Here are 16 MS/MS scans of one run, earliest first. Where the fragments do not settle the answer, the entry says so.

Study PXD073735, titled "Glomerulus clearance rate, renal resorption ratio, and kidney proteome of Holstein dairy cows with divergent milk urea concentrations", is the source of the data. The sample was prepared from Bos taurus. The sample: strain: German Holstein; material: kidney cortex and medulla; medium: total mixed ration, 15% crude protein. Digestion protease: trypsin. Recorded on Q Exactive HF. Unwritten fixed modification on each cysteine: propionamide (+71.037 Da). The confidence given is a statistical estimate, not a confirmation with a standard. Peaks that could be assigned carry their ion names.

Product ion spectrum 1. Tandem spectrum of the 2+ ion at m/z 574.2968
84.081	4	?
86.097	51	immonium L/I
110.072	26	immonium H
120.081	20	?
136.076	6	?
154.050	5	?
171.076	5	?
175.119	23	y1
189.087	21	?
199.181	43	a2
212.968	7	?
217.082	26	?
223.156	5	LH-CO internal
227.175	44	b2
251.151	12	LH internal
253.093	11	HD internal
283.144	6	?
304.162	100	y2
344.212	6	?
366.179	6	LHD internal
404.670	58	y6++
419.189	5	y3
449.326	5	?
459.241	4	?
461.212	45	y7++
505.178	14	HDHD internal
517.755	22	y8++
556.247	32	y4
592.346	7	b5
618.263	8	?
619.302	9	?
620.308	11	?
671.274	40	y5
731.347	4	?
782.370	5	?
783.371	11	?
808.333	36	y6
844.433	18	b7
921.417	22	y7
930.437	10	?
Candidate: ILLHDHDER
Match probability: 99%
Other candidates: none

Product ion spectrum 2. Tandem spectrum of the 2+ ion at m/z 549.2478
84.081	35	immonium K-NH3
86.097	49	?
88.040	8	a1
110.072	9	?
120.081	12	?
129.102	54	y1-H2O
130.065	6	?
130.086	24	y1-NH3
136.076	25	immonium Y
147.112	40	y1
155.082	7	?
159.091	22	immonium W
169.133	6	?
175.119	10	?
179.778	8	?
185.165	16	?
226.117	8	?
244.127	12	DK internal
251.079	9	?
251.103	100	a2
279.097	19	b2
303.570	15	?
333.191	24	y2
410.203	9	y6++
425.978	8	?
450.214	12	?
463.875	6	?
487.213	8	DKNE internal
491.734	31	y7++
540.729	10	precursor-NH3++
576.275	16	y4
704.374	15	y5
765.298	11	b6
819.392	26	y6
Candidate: DYDKNEWK
Match probability: 99%
Other candidates: none

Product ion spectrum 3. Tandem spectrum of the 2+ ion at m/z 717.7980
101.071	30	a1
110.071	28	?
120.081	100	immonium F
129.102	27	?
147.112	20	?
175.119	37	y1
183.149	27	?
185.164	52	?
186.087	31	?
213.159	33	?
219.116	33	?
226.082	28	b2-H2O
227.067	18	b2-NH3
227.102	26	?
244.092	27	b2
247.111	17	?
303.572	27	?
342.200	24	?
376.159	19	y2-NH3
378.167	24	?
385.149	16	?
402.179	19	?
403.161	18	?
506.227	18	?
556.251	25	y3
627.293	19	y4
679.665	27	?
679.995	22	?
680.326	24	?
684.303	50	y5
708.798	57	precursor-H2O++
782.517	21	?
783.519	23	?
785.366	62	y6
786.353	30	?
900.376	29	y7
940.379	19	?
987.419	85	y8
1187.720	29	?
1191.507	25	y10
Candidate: QDGFSDTGAYW[Dioxidation]R
Match probability: 90%
Other candidates: none

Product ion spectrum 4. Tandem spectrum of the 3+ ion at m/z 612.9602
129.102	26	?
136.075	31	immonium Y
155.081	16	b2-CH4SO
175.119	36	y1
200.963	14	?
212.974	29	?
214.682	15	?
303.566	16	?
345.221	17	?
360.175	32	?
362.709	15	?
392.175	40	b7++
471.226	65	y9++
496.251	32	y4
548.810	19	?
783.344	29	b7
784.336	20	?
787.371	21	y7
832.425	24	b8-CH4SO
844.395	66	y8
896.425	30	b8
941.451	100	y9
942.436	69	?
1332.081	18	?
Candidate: M[Oxidation]AGEHIQLPGGSFGYTR
Match probability: 80%
Other candidates: MAGEH[Oxidation]IQLPGGSFGYTR - 10%

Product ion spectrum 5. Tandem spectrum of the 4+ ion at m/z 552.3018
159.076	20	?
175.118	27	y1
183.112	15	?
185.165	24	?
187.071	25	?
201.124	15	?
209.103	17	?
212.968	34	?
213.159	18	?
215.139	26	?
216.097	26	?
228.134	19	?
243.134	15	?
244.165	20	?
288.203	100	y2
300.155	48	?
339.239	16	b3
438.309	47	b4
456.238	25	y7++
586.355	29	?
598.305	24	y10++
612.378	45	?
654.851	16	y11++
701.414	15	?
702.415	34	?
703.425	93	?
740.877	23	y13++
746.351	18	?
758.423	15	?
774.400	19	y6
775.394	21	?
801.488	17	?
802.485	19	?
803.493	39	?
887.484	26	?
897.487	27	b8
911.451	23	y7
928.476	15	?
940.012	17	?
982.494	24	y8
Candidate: KPLVLCGDLNVAHEEIDLR picked at isotope +1
Match probability: 99%
Other candidates: none

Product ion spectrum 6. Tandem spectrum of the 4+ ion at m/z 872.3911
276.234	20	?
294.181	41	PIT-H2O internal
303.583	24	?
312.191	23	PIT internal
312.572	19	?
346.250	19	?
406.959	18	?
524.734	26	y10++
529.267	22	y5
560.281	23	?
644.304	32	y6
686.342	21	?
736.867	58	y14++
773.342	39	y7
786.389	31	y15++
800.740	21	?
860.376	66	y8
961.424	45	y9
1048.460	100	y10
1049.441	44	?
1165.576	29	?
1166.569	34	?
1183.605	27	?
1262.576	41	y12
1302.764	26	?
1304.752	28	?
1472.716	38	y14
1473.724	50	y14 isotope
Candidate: FCASGPYVGEDCPQWMVPITISTSEDSSHAK picked at isotope +2
Match probability: 75%
Other candidates: FCASGPYVGEDCPQ[Deamidated]WMVPITISTSEDSSHAK picked at isotope +1 - 15%

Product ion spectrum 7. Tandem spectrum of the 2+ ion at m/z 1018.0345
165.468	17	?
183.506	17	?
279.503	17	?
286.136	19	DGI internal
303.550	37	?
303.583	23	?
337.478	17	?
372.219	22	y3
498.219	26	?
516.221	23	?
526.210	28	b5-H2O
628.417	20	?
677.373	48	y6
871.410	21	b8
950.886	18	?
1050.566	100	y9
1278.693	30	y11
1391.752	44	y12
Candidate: EEDGIVLDLPLYPAHPQK picked at isotope +1
Match probability: 90%
Other candidates: none

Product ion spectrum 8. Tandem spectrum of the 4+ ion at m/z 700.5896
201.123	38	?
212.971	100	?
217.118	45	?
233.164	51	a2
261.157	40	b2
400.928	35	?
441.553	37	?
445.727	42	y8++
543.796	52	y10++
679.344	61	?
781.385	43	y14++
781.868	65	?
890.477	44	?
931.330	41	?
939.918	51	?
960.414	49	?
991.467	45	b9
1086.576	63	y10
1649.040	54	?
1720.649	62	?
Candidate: LFSNPLM[Oxidation]GDFVSDWSPVHEAAIHGR picked at isotope +1
Match probability: 55%
Other candidates: none

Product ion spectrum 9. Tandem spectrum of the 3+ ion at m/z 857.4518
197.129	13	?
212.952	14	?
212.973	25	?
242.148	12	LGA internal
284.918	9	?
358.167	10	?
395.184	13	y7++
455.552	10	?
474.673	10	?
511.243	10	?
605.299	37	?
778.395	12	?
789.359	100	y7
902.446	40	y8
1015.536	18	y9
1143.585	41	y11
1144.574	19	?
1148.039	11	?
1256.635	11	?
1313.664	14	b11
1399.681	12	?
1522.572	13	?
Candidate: LKNDIEEQETLLGAIIPEEESAK picked at isotope +1
Match probability: 60%
Other candidates: none

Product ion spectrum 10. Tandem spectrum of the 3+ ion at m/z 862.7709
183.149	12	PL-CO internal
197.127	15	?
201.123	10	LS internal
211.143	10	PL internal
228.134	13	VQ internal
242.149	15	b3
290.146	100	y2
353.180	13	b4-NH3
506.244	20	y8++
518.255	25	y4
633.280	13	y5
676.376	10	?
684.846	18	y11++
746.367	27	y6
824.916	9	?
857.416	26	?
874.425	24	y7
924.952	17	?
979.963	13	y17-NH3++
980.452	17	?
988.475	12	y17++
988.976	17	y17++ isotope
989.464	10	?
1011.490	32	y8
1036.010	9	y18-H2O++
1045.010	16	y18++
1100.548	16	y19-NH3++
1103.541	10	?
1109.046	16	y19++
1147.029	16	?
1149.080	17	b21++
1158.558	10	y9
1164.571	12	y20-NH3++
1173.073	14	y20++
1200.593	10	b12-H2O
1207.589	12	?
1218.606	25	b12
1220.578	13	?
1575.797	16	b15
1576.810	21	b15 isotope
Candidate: AAVQQLQAEGLSPLFHQLDIDDR + a sodium ion in place of a proton (+21.982 Da) (site open)
Match probability: 90%
Other candidates: none

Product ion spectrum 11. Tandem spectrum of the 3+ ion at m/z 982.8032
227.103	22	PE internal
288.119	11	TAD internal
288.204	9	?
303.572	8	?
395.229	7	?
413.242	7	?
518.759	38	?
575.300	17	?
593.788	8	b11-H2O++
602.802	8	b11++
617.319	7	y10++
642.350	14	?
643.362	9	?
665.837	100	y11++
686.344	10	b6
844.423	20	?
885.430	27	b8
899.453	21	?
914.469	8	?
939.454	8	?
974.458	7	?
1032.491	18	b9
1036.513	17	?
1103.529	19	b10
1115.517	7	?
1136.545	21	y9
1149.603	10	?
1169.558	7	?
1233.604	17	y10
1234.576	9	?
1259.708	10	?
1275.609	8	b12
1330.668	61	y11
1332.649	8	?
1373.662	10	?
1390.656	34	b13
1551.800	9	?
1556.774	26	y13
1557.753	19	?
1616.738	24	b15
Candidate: KEIEDAAQFATADPEPPLEELGYHIY
Match probability: 90%
Other candidates: none

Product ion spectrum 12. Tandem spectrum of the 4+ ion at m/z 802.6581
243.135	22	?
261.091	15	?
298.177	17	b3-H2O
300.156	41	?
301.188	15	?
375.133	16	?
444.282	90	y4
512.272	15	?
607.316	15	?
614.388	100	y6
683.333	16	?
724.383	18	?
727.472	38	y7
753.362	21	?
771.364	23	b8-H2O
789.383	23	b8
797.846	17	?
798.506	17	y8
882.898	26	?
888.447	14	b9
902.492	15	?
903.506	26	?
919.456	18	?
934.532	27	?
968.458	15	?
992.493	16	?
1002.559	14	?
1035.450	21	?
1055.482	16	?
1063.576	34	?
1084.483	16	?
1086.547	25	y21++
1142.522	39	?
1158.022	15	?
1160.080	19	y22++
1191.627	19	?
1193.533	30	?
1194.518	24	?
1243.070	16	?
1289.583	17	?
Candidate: TTIEAMAAVFGGTQSLHTNSFDEALGLPTVK picked at isotope +1
Match probability: 60%
Other candidates: none

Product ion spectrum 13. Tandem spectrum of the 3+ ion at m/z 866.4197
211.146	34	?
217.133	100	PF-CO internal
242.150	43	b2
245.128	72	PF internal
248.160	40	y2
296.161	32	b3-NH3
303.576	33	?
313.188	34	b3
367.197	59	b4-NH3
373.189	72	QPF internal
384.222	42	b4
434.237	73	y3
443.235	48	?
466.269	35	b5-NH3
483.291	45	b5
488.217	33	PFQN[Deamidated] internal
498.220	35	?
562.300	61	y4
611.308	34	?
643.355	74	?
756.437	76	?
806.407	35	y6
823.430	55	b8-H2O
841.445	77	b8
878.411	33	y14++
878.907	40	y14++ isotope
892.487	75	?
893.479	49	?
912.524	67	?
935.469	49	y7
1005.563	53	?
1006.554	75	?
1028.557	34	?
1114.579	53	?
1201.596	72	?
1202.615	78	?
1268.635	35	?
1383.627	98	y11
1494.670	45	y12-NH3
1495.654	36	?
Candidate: QLAAVTEQPFQN[Deamidated]GFEEMIQWTK picked at isotope +1
Match probability: 90%
Other candidates: none

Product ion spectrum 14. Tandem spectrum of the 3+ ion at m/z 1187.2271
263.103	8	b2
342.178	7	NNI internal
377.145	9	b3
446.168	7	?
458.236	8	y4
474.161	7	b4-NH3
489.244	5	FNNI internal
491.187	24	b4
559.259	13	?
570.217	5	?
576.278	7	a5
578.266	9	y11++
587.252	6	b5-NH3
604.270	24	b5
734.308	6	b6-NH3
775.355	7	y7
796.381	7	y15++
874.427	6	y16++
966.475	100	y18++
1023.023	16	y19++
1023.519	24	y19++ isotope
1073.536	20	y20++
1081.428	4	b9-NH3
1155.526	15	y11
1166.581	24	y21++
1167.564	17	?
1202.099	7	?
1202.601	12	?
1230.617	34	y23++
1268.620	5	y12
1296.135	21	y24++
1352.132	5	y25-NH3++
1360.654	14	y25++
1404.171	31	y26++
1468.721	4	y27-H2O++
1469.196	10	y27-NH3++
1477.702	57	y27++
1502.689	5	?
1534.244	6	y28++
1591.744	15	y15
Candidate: DFNNIFSEMGAWTLPSRPPELPGPESETPGER picked at isotope +2
Match probability: 99%
Other candidates: none

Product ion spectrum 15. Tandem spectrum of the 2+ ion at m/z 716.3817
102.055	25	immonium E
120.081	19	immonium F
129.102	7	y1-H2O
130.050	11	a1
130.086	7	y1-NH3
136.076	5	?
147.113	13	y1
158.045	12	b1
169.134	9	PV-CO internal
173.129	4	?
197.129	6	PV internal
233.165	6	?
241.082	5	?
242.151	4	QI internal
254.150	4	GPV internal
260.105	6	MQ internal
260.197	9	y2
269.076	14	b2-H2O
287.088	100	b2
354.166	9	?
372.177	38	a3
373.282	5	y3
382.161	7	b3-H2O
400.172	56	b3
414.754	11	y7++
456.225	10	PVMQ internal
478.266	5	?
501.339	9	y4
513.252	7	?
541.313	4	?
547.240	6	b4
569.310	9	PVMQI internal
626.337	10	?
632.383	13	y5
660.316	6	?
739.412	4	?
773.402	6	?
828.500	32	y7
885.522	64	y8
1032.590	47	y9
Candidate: [Formyl]-EEIFGPVMQILK
Match probability: 90%
Other candidates: none

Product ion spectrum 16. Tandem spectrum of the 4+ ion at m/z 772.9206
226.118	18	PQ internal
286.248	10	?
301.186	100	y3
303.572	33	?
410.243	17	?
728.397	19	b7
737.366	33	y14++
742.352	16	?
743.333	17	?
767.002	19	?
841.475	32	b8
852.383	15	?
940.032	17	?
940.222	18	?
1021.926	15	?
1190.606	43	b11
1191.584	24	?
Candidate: FPLDAAIIFSDILVVPQALGM[Oxidation]EVTMVPGK picked at isotope +1
Match probability: 30%
Other candidates: FPLDAAIIFSDILVVPQALGMEVTM[Oxidation]VPGK picked at isotope +1 - 25%